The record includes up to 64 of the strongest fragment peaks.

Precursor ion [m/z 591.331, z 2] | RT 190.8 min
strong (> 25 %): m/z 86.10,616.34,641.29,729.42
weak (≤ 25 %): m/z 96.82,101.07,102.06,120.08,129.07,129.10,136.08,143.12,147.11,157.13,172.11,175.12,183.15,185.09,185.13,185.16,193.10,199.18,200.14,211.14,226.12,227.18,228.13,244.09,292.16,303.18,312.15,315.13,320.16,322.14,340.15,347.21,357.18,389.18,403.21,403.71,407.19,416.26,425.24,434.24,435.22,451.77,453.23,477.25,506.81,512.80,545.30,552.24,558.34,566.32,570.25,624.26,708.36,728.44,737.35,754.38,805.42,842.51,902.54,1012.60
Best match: [-17.0265]-QEVILAELQR, firm
PTMs: cyclisation to pyroglutamate on the N-terminus
Chemical formula: C52H88N14O17
Calculated monoisotopic mass: 1180.6452 Da
Precursor neutral mass: 1180.647 Da
Stretches of unproven order: Q1-V3
Assignments: 175.12 = y1 +R, 303.18 = y2 +Q, 416.26 = y3 +L, 545.30 = y4 +E, 616.34 = y5 +A, 729.42 = y6 +L, 842.51 = y7 +I, 340.15 = b3 +[-17.0265]-QEV, 453.23 = b4 +I, 566.32 = b5 +L, 322.14 = b3-H2O, 435.22 = b4-H2O, 312.15 = a3, 425.24 = a4, 86.10 = imm. L/I, 101.07 = imm. Q, 102.06 = imm. E

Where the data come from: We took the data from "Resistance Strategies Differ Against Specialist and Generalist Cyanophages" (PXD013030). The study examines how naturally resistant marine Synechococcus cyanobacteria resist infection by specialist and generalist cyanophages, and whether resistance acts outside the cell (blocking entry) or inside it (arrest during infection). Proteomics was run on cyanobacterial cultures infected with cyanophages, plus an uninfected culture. Proteins were cut into peptides with trypsin. Spectra from Q Exactive, fragmentation method HCD.